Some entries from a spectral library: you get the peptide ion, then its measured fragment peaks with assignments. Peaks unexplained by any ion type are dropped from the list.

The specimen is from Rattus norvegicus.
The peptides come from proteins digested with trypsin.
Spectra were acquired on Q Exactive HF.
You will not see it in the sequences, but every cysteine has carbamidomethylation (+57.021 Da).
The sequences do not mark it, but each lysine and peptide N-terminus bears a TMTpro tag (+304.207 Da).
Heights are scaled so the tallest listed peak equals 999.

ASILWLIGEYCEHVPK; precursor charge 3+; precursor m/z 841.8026
110.071, 269 immonium H / 136.076, 71 immonium Y / 159.092, 148 immonium W / 209.140, 38 internal-HV-CO / 237.134, 32 internal-HV / 305.214, 86 whole tag / 348.257, 35 a1 / 376.251, 48 b1 / 427.139, 33 internal-CEH / 451.320, 366 y1
463.284, 52 b2 / 548.373, 999 y2 / 576.367, 128 b3 / 647.441, 119 y3 / 689.452, 394 b4 / 784.500, 43 y4 / 847.536, 48 a5 / 875.531, 407 b5 / 988.614, 385 b6 / 1073.575, 34 y6
1101.699, 218 b7 / 1158.720, 80 b8 / 1236.636, 34 y7 / 1287.764, 83 b9 / 1422.702, 73 y9 / 1450.828, 34 b10 / 1535.782, 37 y10 / 1739.899, 53 b12 / 1848.963, 103 a13 / 1876.958, 166 b13
1948.030, 61 y13 / 1976.030, 46 b14
Conf.: very high